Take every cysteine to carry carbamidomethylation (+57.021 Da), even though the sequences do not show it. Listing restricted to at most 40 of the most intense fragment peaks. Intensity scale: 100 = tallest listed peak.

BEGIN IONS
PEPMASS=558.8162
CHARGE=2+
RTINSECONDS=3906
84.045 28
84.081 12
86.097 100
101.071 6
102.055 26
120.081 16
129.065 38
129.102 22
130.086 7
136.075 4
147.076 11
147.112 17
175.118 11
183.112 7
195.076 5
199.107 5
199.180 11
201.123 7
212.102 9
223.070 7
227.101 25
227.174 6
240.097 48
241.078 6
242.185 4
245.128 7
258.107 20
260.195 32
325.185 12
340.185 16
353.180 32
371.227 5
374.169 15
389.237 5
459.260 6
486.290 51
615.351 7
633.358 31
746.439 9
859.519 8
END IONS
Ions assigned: {"84.045": "imm. E-H2O", "84.081": "imm. K-NH3", "86.097": "imm. L/I", "101.071": "imm. Q", "102.055": "a1", "120.081": "imm. F", "129.102": "y1-H2O", "130.086": "y1-NH3", "147.112": "y1", "199.107": "PE-CO internal", "199.180": "LI-CO internal", "227.101": "PE internal", "227.174": "LI internal", "240.097": "b2-H2O", "241.078": "b2-NH3", "242.185": "y2-H2O", "245.128": "FP internal", "258.107": "b2", "260.195": "y2", "340.185": "PEI internal", "353.180": "b3-H2O", "371.227": "y3-H2O", "374.169": "FPE internal", "389.237": "y3", "486.290": "y4", "615.351": "y5-H2O", "633.358": "y5", "746.439": "y6", "859.519": "y7"}
Matches:
  EQLIFPEIK (secure, 99%)
Modifications: none | Error: -4.3 ppm | Explained intensity: 83% | Bond coverage: 7 of 8 | Protein: Large ribosomal subunit protein uL5 (rplE, A0A0K2G9J7) | Location: 170-178 | Taxon: Nitrospira moscoviensis | Measured neutral mass: 1115.618 Da

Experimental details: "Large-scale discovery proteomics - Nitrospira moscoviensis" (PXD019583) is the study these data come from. Organism(s): Nitrospira moscoviensis. Sample details: run type: fraction series; strain: M-1; genome: NZ_CP011801.1; material: cells; medium: NOB mineral salts medium with nitrite; setting: membrane bioreactor, steady state; extract: soluble protein fraction, high pH reversed-phase fractionated; fraction: high pH fraction 4. The proteins had been digested by trypsin. MS instrument: Q Exactive.